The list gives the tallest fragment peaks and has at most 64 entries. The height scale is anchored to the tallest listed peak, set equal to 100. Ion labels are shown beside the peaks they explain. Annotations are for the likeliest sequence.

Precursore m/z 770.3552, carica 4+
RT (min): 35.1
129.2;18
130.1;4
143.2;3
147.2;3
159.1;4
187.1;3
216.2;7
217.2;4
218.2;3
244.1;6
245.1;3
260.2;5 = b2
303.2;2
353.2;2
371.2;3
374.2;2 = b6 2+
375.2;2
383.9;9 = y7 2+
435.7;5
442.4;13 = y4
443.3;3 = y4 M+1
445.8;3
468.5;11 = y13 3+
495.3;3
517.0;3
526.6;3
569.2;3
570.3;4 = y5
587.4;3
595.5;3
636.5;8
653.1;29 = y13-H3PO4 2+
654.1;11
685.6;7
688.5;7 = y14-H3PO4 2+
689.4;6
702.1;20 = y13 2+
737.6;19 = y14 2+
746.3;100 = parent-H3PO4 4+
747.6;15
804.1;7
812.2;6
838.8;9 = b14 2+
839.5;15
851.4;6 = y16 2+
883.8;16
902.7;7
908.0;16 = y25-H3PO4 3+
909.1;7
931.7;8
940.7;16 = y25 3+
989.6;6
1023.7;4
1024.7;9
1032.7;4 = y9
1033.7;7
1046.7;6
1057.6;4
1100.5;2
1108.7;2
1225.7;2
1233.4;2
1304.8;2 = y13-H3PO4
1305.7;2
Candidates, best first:
1. MKDNEEREQNCDLAPSGEVS(+79.97)PVKPLGR | 90%
Modified residues: phosphorylation on S20
Precursor mass error: -1.0 ppm
Explained intensity: 52%
Bond coverage: 9 of 26
Source protein: Microprocessor complex subunit DGCR8 (Dgcr8, Q9EQM6)
Protein's organism: Mus musculus
Order taken from the database: M1-K2, D3-E6, R7-C11, D12-L13, P15-E18, V19-S20, P21-V22, P24-R27

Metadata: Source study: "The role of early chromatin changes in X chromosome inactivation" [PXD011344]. The biological material was derived from Mus musculus. Conditions of this sample: strain: TX1072 female embryonic stem cell line or derived clone; material: embryonic stem cell nuclear extract; extract: anti-FLAG immunoprecipitation, on-bead digest. Digested with trypsin. Fragment spectra were generated by HCD and measured on Orbitrap Fusion. MS2 resolution: low (0.5 m/z tolerance).